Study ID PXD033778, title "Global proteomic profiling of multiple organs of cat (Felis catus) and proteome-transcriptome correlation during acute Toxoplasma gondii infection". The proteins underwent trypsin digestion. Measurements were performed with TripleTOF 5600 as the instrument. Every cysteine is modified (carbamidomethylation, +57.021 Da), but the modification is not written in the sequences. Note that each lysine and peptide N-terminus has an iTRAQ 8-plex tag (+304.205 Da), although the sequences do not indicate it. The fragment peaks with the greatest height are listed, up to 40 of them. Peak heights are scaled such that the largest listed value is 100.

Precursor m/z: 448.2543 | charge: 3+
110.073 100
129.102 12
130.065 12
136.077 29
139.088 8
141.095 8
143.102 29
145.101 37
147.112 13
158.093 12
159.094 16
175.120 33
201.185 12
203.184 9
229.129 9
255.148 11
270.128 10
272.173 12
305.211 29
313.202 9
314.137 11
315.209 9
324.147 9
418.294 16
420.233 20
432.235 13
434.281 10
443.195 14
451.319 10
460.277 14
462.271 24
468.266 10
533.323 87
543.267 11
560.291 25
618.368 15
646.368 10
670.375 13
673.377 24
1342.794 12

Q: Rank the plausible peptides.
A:
- LDHLQWAR	0.99

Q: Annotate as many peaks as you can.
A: 175.120 (y1), 432.235 (y3), 560.291 (y4), 673.377 (y5), 418.294 (b1), 533.323 (b2), 670.375 (b3), 158.093 (y1-17), 229.129 (y2-17), 543.267 (y4-17), 110.073 (immonium H), 159.094 (immonium W), 305.211 (whole tag)

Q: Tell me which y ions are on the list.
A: y1, y3, y4 and y5.

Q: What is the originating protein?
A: Immunoglobulin binding protein 1 (LOC101086855, A0ABI7XW43), residues 100 to 107 (shared; other genes: 1).